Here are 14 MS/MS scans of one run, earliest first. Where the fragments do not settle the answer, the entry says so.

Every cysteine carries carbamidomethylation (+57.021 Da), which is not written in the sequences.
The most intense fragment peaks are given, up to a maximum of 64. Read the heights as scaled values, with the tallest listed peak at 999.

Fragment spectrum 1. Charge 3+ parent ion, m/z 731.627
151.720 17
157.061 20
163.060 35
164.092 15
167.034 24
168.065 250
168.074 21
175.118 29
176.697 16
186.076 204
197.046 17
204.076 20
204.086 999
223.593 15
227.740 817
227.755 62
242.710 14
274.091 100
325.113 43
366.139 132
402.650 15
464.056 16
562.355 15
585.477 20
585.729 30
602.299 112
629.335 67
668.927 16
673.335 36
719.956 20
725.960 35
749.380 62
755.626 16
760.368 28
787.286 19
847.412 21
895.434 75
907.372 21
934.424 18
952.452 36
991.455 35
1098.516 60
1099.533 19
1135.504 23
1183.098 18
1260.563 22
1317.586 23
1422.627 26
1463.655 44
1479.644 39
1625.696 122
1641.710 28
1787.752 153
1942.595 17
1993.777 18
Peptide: CSSGSSSSGSSSGSGSSSAGGGGAGAR (90%)
Formula: C77H129N31O42S
Theoretical neutral mass: 2191.8632 Da
Bonds covered: 7 of 26
Annotated peaks:
| m/z | ion |
|---|---|
| 602.30 | y(8) |
| 673.34 | y(9) |
| 991.46 | y(13) |
| 175.12 | y(1) |
| 760.37 | y(10) |
| 1135.50 | y(15) |
| 934.42 | y(12) |

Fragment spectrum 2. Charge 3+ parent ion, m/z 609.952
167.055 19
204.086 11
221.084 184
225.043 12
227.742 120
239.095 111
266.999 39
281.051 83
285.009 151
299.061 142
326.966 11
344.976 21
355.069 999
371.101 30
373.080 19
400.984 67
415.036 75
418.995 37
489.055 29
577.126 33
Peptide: RQSSGSTTNVASTSSDSR (60%); else another sequence or form (40%)
Annotated peaks: no ion series assigned

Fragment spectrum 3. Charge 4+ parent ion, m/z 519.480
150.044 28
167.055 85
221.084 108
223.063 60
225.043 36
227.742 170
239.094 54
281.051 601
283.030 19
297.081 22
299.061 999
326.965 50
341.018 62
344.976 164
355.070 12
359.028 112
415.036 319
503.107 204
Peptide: SNLGADAPHQNGECHPNEK (60%); else another sequence or form (40%)
Annotated peaks: no ion series assigned

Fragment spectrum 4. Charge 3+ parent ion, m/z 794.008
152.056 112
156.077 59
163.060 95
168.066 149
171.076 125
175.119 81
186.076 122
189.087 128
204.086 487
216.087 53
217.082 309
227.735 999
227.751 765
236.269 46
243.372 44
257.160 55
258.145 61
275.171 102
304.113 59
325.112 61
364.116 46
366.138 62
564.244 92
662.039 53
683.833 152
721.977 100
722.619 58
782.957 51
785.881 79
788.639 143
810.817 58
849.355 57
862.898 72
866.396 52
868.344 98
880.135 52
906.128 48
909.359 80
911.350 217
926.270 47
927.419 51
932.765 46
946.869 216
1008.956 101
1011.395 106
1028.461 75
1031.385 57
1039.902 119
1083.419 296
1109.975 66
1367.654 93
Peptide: SEM[+15.9949]YENSEQQQAHAETPTQR (90%)
Formula: C95H146N30O40S
Theoretical neutral mass: 2379.0033 Da
Bonds covered: 5 of 19
Annotated peaks:
| m/z | ion |
|---|---|
| 217.08 | b(2) |
| 189.09 | a(2) |
| 1008.96 | y(17)(2+) |
| 721.98 | y(18)(3+) |
| 175.12 | y(1) |
| 862.90 | y(15)(2+) |
| 927.42 | y(16)(2+) |
| 364.12 | b(3) |

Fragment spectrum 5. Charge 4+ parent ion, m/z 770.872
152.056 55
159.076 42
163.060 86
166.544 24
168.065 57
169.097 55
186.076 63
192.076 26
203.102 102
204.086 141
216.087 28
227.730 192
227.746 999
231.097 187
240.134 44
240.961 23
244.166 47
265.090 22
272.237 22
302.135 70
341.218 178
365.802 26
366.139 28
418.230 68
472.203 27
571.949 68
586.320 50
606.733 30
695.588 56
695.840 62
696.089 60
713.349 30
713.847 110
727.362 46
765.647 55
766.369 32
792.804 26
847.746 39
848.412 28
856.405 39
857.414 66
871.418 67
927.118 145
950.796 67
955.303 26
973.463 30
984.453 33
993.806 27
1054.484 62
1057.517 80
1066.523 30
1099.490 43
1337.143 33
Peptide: TEAPAAGPEAKSDAAPAASDSKPSSAEPAPSSK (60%); else another sequence or form (40%)
Annotated peaks:
| m/z | ion |
|---|---|
| 231.10 | b(2) |
| 927.12 | y(30)(3+) |
| 203.10 | a(2) |
| 1057.52 | y(11) |
| 302.14 | b(3) |
| 418.23 | y(4) |
| 571.95 | y(18)(3+) |
| 950.80 | y(31)(3+) |
| 857.41 | y(18)(2+) |
| 695.84 | y(30)(4+) M+1 |
| 696.09 | y(30)(4+) M+2 |
| 695.59 | y(30)(4+) |
| 586.32 | y(6) |
| 240.13 | internal-APA |
| 856.41 | y(9)-NH3 |
| 766.37 | precursor-H2O(4+) |
| 713.35 | y(31)(4+) |
| 848.41 | y(18)-H2O(2+) |
| 993.81 | y(32)(3+) |
| 472.20 | internal-PSSAE |

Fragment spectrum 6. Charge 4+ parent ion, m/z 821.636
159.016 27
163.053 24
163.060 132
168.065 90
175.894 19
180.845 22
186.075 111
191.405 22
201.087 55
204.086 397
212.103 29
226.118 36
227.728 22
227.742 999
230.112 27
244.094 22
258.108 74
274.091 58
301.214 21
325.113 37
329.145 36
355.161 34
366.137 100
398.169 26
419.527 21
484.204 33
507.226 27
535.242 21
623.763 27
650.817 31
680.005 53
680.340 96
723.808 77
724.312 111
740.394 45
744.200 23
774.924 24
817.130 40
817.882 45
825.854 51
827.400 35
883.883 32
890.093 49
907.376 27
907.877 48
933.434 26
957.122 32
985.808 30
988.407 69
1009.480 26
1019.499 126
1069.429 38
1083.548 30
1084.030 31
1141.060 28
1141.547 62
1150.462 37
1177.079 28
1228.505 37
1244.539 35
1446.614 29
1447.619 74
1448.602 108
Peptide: AGEASAESTGAADGAPQEEGEAKKTEAPAAGPEAK (60%); else another sequence or form (40%)
Annotated peaks:
| m/z | ion |
|---|---|
| 1019.50 | y(20)(2+) |
| 680.34 | y(20)(3+) M+1 |
| 258.11 | b(3) |
| 680.01 | y(20)(3+) |
| 890.09 | y(28)(3+) |
| 740.39 | y(8) |
| 817.13 | precursor-H2O(4+) |
| 1228.51 | b(15)-H2O |
| 329.15 | b(4) |
| 827.40 | y(26)(3+) |
| 985.81 | y(31)(3+) |
| 1083.55 | y(22)(2+) |
| 1141.06 | y(23)(2+) |
| 230.11 | a(3) |
| 398.17 | b(5)-H2O |
| 1009.48 | y(32)(3+) |

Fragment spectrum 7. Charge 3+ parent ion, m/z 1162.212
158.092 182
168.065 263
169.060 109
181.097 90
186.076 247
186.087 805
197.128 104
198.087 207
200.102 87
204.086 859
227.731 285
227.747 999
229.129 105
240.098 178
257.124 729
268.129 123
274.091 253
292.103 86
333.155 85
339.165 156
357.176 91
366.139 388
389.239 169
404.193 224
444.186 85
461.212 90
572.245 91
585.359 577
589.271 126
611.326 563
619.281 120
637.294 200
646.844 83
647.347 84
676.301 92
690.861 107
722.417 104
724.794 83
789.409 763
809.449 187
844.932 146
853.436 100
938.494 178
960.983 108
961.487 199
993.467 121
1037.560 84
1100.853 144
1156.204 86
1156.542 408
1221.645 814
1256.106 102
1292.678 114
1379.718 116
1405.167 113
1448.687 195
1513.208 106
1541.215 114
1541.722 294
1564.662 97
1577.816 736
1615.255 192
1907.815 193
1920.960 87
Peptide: NAAFGQSGGANSDSNSVGSAQPTSAPSVESHPVLEK (99%)
Formula: C144H226N44O57
Theoretical neutral mass: 3483.6138 Da
Bonds covered: 18 of 35
Annotated peaks:
| m/z | ion |
|---|---|
| 1221.65 | y(11) |
| 186.09 | b(2) |
| 789.41 | y(15)(2+) |
| 1577.82 | y(15) |
| 257.12 | b(3) |
| 585.36 | y(5) |
| 611.33 | y(11)(2+) |
| 1156.54 | precursor-NH3(3+) |
| 1541.72 | y(32)(2+) M+1 |
| 404.19 | b(4) |
| 637.29 | internal-PSVESH |
| 961.49 | y(19)(2+) M+1 |
| 1448.69 | y(30)(2+) |
| 1907.82 | b(21) |
| 809.45 | y(7) |
| 158.09 | a(2) |
| 938.49 | y(8) |
| 240.10 | b(3)-NH3 |
| 389.24 | y(3) |
| 844.93 | y(16)-NH3(2+) |
| 589.27 | b(6) |
| 1379.72 | y(13) |
| 1292.68 | y(12) |
| 1541.22 | y(32)(2+) |
| 1405.17 | y(29)(2+) |
| 169.06 | b(2)-NH3 |
| 960.98 | y(19)(2+) |
| 229.13 | a(3) |
| 197.13 | internal-PV |
| 722.42 | y(6) |
| 853.44 | y(16)(2+) |
| 1564.66 | b(17) |
| 676.30 | b(7) |
| 572.25 | b(6)-NH3 |
| 357.18 | internal-PTSA |
| 461.21 | b(5) |
| 200.10 | internal-AQ |
| 1920.96 | y(19) |
| 1156.20 | precursor-H2O(3+) |
| 444.19 | b(5)-NH3 |
| 333.16 | internal-FGQ |
| 647.35 | y(12)(2+) M+1 |
| 1037.56 | y(9) |
| 646.84 | y(12)(2+) |

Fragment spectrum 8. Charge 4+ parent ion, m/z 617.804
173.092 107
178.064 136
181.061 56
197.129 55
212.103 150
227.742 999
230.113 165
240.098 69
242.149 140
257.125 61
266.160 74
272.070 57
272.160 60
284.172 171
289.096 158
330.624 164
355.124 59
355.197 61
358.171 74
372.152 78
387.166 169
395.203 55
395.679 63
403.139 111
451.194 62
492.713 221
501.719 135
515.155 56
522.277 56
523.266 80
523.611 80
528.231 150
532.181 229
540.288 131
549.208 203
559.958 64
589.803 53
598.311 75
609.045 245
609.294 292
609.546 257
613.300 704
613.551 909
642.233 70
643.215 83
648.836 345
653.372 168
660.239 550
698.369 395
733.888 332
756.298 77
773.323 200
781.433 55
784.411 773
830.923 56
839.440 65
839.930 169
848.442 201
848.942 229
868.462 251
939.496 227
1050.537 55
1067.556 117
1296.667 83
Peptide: CQNEQLQTAVTQQASQIQQHK (99%)
Formula: C100H166N34O37S
Theoretical neutral mass: 2467.1874 Da
Bonds covered: 17 of 20
Annotated peaks:
| m/z | ion |
|---|---|
| 613.55 | precursor-NH3(4+) |
| 784.41 | y(14)(2+) |
| 613.30 | precursor-H2O(4+) |
| 660.24 | b(5) |
| 698.37 | y(12)(2+) |
| 648.84 | y(11)(2+) |
| 733.89 | y(13)(2+) |
| 868.46 | y(7) |
| 532.18 | b(4) |
| 848.94 | y(15)(2+) M+1 |
| 939.50 | y(8) |
| 848.44 | y(15)(2+) |
| 773.32 | b(6) |
| 284.17 | y(2) |
| 839.93 | y(15)-NH3(2+) |
| 653.37 | y(5) |
| 230.11 | internal-QT |
| 289.10 | b(2) |
| 212.10 | internal-QT-H2O |
| 242.15 | internal-QL |
| 540.29 | y(4) |
| 1067.56 | y(9) |
| 403.14 | b(3) |
| 173.09 | internal-TA |
| 643.22 | b(5)-NH3 |
| 1296.67 | y(11) |
| 523.27 | y(4)-NH3 |
| 372.15 | internal-QNE |
| 756.30 | b(6)-NH3 |
| 598.31 | y(10)(2+) |
| 266.16 | y(2)-H2O |
| 358.17 | internal-TQQ |
| 642.23 | b(5)-H2O |
| 839.44 | y(15)-H2O(2+) |
| 257.13 | internal-QQ |
| 272.16 | internal-TAV |
| 272.07 | b(2)-NH3 |
| 522.28 | y(4)-H2O |
| 515.16 | b(4)-NH3 |
| 395.20 | y(3)-NH3 |
| 781.43 | y(6) |
| 1050.54 | y(9)-NH3 |
| 589.80 | y(10)-NH3(2+) |

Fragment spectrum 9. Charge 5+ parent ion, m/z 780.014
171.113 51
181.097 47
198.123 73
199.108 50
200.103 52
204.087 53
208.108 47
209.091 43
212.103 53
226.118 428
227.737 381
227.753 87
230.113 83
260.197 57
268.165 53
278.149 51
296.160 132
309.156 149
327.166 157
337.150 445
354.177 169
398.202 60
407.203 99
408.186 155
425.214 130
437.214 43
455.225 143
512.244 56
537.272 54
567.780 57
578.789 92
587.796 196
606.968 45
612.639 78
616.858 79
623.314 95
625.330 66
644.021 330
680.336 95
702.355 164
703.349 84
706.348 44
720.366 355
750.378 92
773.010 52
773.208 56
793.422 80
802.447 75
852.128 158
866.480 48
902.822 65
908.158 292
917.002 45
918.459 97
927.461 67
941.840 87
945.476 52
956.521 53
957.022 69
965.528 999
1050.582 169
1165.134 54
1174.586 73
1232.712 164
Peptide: QPQAPPTPQQTPAPQTQGLPTQAQATPQHQQQLLLK (90%)
Formula: C170H275N51O54
Theoretical neutral mass: 3895.0340 Da
Bonds covered: 16 of 35
Annotated peaks:
| m/z | ion |
|---|---|
| 965.53 | y(17)(2+) |
| 337.15 | b(3)-NH3 |
| 226.12 | b(2) |
| 720.37 | b(7) |
| 644.02 | y(17)(3+) |
| 908.16 | y(25)(3+) |
| 1050.58 | y(19)(2+) |
| 354.18 | b(3) |
| 702.36 | b(7)-H2O |
| 1232.71 | y(10) |
| 852.13 | y(23)(3+) |
| 327.17 | internal-TPQ |
| 408.19 | b(4)-NH3 |
| 309.16 | internal-TPQ-H2O |
| 455.23 | internal-TPQQ |
| 296.16 | internal-PPT |
| 425.21 | b(4) |
| 407.20 | b(4)-H2O |
| 623.31 | internal-PQQTPA |
| 941.84 | y(26)(3+) |
| 230.11 | internal-QT |
| 616.86 | y(10)(2+) |
| 802.45 | y(14)(2+) |
| 198.12 | a(2) |
| 1174.59 | b(11) |
| 957.02 | y(17)-NH3(2+) |
| 927.46 | b(9)-H2O |
| 625.33 | internal-PQTQGL |
| 398.20 | internal-QTPA |
| 260.20 | y(2) |
| 512.24 | internal-PQTQG |
| 1165.13 | y(21)(2+) |
| 956.52 | y(17)-H2O(2+) |
| 268.17 | internal-GLP |
| 212.10 | internal-QT-H2O |
| 945.48 | b(9) |
| 200.10 | internal-QA |
| 278.15 | internal-PPT-H2O |
| 171.11 | internal-GL |
| 199.11 | internal-PT |
| 866.48 | y(15)(2+) |
| 181.10 | internal-PT-H2O |
| 208.11 | b(2)-H2O |
| 917.00 | y(16)(2+) |
| 209.09 | b(2)-NH3 |

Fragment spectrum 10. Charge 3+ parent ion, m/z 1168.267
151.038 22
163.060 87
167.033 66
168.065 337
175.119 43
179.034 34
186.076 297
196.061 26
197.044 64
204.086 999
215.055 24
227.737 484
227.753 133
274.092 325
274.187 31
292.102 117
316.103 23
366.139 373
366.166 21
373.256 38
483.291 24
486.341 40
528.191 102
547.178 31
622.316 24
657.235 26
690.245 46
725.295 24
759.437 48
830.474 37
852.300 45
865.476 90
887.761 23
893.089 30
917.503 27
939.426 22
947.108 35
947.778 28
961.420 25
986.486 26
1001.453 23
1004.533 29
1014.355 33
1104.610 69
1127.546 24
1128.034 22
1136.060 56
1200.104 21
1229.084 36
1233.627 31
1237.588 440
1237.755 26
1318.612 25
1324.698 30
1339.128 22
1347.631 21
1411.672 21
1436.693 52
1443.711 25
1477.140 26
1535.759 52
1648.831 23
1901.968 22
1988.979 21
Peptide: LPEDDEPPARPPPPPPAGASPLAEPAAPPSTPAAPK (60%); else another sequence or form (40%)
Annotated peaks:
| m/z | ion |
|---|---|
| 865.48 | y(9) |
| 1104.61 | y(12) |
| 1233.63 | y(13) |
| 986.49 | b(20)-NH3(2+) |
| 483.29 | y(5) |
| 1901.97 | b(19) |
| 1988.98 | b(20) |
| 1200.10 | b(24)(2+) |
| 1411.67 | b(13) |

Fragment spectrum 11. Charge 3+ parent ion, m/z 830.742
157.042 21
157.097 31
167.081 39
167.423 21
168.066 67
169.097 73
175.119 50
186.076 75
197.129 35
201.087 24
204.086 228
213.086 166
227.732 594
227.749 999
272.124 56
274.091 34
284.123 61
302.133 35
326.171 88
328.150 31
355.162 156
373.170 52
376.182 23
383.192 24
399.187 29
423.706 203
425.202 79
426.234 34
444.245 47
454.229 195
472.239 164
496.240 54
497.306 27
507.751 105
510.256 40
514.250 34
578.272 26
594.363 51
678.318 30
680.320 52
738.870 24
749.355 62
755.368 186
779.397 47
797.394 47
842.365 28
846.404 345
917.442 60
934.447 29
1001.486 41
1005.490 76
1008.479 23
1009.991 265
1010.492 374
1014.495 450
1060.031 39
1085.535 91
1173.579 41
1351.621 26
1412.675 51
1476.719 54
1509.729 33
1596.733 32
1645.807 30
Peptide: AAETVPDLPSPPTEAPAPASNTSNR (99%)
Formula: C105H168N30O40
Theoretical neutral mass: 2489.2034 Da
Bonds covered: 12 of 24
Annotated peaks:
| m/z | ion |
|---|---|
| 1014.50 | y(10) |
| 1010.49 | y(20)(2+) M+1 |
| 846.40 | y(8) |
| 1009.99 | y(20)(2+) |
| 423.71 | y(8)(2+) |
| 454.23 | b(5)-H2O |
| 755.37 | y(15)(2+) |
| 213.09 | internal-PD |
| 472.24 | b(5) |
| 355.16 | b(4)-H2O |
| 507.75 | y(10)(2+) |
| 1085.54 | y(11) |
| 326.17 | internal-PDL |
| 425.20 | internal-PPTE |
| 169.10 | internal-AP |
| 749.36 | y(7) |
| 284.12 | internal-AET-H2O |
| 917.44 | y(9) |
| 272.12 | b(3) |
| 496.24 | internal-PPTEA |
| 1476.72 | b(15) |
| 373.17 | b(4) |
| 1412.68 | y(14) |
| 175.12 | y(1) |
| 444.25 | a(5) |
| 779.40 | b(8)-H2O |
| 1001.49 | y(20)-NH3(2+) |
| 510.26 | internal-PDLPS |
| 302.13 | internal-AET |
| 197.13 | internal-VP |
| 1509.73 | y(15) |
| 328.15 | internal-PTE |
| 678.32 | y(6) |
| 399.19 | internal-PTEA |
| 201.09 | internal-AE |
| 383.19 | internal-SPPT |

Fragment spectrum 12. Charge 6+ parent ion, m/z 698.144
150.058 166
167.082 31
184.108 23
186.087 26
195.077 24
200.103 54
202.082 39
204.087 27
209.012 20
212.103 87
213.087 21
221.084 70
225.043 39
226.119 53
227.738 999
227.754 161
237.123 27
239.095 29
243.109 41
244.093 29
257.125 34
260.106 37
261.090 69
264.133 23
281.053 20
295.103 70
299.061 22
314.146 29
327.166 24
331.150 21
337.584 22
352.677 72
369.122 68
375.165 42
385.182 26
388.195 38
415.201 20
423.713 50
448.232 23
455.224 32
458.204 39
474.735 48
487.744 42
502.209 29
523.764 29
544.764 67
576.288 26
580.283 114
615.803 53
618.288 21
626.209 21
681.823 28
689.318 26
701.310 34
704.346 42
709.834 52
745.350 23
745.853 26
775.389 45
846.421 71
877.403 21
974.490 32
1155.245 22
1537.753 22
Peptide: NPHVQQAAQNAAMGAAQGAMNQPQTQYSATPNYTYSNEM (90%)
Formula: C174H263N53O62S3
Theoretical neutral mass: 4182.8218 Da
Bonds covered: 13 of 38
Annotated peaks:
| m/z | ion |
|---|---|
| 150.06 | y(1) |
| 580.28 | b(11)(2+) |
| 212.10 | b(2) |
| 352.68 | b(6)(2+) |
| 846.42 | b(8) |
| 261.09 | y(2)-H2O |
| 544.76 | b(10)(2+) |
| 200.10 | internal-GAA |
| 615.80 | b(12)(2+) |
| 709.83 | b(14)(2+) |
| 423.71 | b(8)(2+) |
| 775.39 | b(7) |
| 487.74 | b(9)(2+) |
| 375.17 | internal-PNY |
| 704.35 | b(6) |
| 388.20 | b(7)(2+) |
| 260.11 | internal-AMG |
| 257.13 | internal-NAA |
| 455.22 | internal-QPQT |
| 974.49 | b(9) |
| 314.15 | internal-AQN |
| 745.85 | b(15)(2+) M+1 |
| 385.18 | internal-AAQN |
| 576.29 | b(5) |
| 195.08 | b(2)-NH3 |
| 327.17 | internal-PQT |
| 184.11 | a(2) |
| 448.23 | b(4) |
| 745.35 | b(15)(2+) |
| 626.21 | y(5)-NH3 |
| 618.29 | internal-PQTQY |
| 331.15 | b(3)-H2O |
| 415.20 | b(8)-NH3(2+) |

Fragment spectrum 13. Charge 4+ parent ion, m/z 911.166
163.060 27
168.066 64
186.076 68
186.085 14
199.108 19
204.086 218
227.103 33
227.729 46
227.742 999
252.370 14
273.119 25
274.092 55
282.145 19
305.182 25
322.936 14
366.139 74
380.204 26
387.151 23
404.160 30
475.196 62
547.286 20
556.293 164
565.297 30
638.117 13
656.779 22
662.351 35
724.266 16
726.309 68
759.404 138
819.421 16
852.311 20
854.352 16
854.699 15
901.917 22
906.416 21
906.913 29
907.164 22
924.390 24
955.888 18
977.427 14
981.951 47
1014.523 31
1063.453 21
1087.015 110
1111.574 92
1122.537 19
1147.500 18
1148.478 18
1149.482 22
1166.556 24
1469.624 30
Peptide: MSNAAPSSDSSLYSAPLPEYSSCQPPSAPPPSYAK (90%)
Formula: C158H237N39O56S2
Theoretical neutral mass: 3640.6338 Da
Bonds covered: 11 of 34
Annotated peaks:
| m/z | ion |
|---|---|
| 556.29 | y(11)(2+) |
| 759.40 | y(7) |
| 1087.02 | y(20)(2+) |
| 1111.57 | y(11) |
| 475.20 | b(5) |
| 981.95 | y(18)(2+) |
| 662.35 | y(6) |
| 1014.52 | y(10) |
| 565.30 | y(5) |
| 404.16 | b(4) |
| 1469.62 | b(15) |
| 906.91 | precursor-NH3(4+) |
| 380.20 | y(7)(2+) |
| 273.12 | internal-SNA |
| 387.15 | internal-PSSD |
| 1149.48 | b(12) M+1 |
| 907.16 | precursor-NH3(4+) M+1 |
| 547.29 | y(5)-H2O |
| 282.15 | internal-PPS |
| 1122.54 | y(21)(2+) |
| 1148.48 | b(12) |

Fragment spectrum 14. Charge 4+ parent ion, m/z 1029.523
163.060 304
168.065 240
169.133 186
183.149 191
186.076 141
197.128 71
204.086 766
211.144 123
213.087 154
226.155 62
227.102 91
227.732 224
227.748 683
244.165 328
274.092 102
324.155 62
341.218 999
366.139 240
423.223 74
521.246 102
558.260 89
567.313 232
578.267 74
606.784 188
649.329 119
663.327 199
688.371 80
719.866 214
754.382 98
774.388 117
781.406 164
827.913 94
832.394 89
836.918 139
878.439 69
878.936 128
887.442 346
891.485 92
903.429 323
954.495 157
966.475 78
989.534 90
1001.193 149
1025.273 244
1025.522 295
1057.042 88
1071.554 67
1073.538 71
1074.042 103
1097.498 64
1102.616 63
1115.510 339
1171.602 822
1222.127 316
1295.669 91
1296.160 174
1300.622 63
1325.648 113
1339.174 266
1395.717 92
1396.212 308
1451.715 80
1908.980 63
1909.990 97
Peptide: APSHQGPVEPDPILSFTPVTLQSRPEPSSGDGAPVPEPPK (90%)
Formula: C183H284N48O60
Theoretical neutral mass: 4114.0647 Da
Bonds covered: 17 of 39
Annotated peaks:
| m/z | ion |
|---|---|
| 341.22 | y(3) |
| 1171.60 | y(23)(2+) |
| 887.44 | b(17)(2+) |
| 1115.51 | b(11) |
| 244.17 | y(2) |
| 903.43 | b(9) |
| 1222.13 | y(24)(2+) |
| 1025.52 | precursor-NH3(4+) M+1 |
| 1339.17 | y(26)(2+) |
| 1025.27 | precursor-NH3(4+) |
| 567.31 | y(5) |
| 719.87 | b(14)(2+) |
| 663.33 | b(13)(2+) |
| 183.15 | internal-PI-CO |
| 606.78 | b(12)(2+) |
| 169.13 | internal-PV-CO |
| 1296.16 | y(25)(2+) M+1 |
| 781.41 | y(23)(3+) |
| 213.09 | internal-PD |
| 836.92 | b(16)(2+) |
| 878.94 | b(17)-NH3(2+) |
| 211.14 | internal-PI |
| 774.39 | b(8) |
| 1325.65 | b(13) |
| 1074.04 | y(21)(2+) M+1 |
| 521.25 | b(5) |
| 754.38 | b(15)-H2O(2+) |
| 827.91 | b(16)-H2O(2+) |
| 891.49 | y(9) |
| 1395.72 | y(27)(2+) |
| 227.10 | internal-EP |
| 1295.67 | y(25)(2+) |
| 558.26 | b(11)(2+) |
| 966.48 | y(19)(2+) |
| 423.22 | internal-PVEP |
| 578.27 | b(6) |
| 197.13 | internal-PV |
| 1073.54 | y(21)(2+) |
| 878.44 | b(17)-H2O(2+) |
| 1071.55 | y(31)(3+) |
| 1097.50 | b(11)-H2O |
| 226.16 | y(2)-H2O |
| 324.16 | internal-PEP |

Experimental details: Protein cleavage by trypsin. The technique used to fragment the peptides was HCD.